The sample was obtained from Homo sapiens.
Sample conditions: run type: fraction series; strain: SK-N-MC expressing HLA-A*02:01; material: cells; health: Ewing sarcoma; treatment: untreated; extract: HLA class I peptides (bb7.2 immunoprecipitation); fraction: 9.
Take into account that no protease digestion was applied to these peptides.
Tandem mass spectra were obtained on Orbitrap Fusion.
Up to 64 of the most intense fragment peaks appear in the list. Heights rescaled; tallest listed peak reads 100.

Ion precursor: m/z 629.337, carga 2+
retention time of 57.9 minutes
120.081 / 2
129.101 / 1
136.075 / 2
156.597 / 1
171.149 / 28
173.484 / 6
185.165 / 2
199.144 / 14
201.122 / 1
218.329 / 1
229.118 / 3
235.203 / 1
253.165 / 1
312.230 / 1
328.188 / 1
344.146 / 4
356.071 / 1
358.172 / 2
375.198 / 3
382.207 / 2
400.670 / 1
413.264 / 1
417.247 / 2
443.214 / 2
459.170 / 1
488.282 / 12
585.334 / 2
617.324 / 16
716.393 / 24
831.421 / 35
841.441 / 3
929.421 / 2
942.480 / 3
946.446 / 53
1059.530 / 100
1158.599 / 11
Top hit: VVLDDVELREA (99%)
Modifications: none | Chemical formula: C54H92N14O20 | Theoretical neutral mass: 1256.6612 Da | Share of listed intensity explained: 91% | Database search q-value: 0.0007 | Species: Homo sapiens | Stretches of unproven order: R9-A11
Peak assignments: 375.198 is y3; 488.282 is y4; 617.324 is y5; 716.393 is y6; 831.421 is y7; 946.446 is y8; 1059.530 is y9; 1158.599 is y10; 199.144 is b2; 312.230 is b3; 358.172 is y3-NH3; 929.421 is y8-NH3; 171.149 is a2; 201.122 is int. LD-CO; 229.118 is int. LD; 328.188 is int. VLD; 344.146 is int. LDD; 443.214 is int. VLDD; 459.170 is int. DDVE